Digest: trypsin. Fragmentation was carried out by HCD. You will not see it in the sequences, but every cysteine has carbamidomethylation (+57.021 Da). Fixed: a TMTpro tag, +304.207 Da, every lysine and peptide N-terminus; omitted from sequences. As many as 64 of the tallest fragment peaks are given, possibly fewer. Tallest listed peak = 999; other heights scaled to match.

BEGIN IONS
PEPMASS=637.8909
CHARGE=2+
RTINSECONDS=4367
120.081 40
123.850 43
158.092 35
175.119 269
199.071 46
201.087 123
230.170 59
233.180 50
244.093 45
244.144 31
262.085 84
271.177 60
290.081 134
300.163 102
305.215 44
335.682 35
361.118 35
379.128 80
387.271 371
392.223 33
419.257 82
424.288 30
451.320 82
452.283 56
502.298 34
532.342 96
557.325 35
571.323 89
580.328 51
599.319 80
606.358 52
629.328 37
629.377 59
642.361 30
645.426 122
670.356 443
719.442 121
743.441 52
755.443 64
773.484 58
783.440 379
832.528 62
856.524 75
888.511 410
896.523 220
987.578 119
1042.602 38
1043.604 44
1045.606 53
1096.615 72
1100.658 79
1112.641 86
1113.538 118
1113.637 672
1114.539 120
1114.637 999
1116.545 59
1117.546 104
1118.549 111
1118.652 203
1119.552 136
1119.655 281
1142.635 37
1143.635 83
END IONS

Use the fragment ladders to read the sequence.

Charge 2+ and m/z 637.8909 put the neutral mass of the precursor at 1273.767 Da.

We read the y series from the C-terminus, starting from water plus a proton (19.018):
y1 175.119: +156.101 = R
y3 387.271: +212.152 = a gap, perhaps L/I + V
y4 502.298: +115.027 = D
y6 743.441: +241.143 = a gap, perhaps L/I + Q
y7 856.524: +113.083 = L/I
From the last y ion up to MH+: 418.25 = N with the terminal +304.21

b series read N-terminus first; origin at a proton (1.007):
b1 419.257: +418.250 = N with the terminal +304.21
b2 532.342: +113.085 = L/I
b3 645.426: +113.084 = L/I
b4 773.484: +128.058 = Q
b5 888.511: +115.027 = D
b6 987.578: +99.067 = V
b7 1100.658: +113.080 = L/I
Spacing between the final b ion and MH+ minus water: 156.11 = R

We match the spectrum to NLLQDVLR, calculated mass 1273.768 Da. These steps cannot tell L from I.

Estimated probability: 0.99
Explained peaks: 158.092 is y(1)-NH3, 175.119 is y(1), 271.177 is y(2)-NH3, 305.215 is cleaved tag, 387.271 is y(3), 419.257 is b(1), 502.298 is y(4), 532.342 is b(2), 629.377 is precursor-NH3++, 645.426 is b(3), 743.441 is y(6), 773.484 is b(4), 856.524 is y(7), 888.511 is b(5), 987.578 is b(6), 1100.658 is b(7)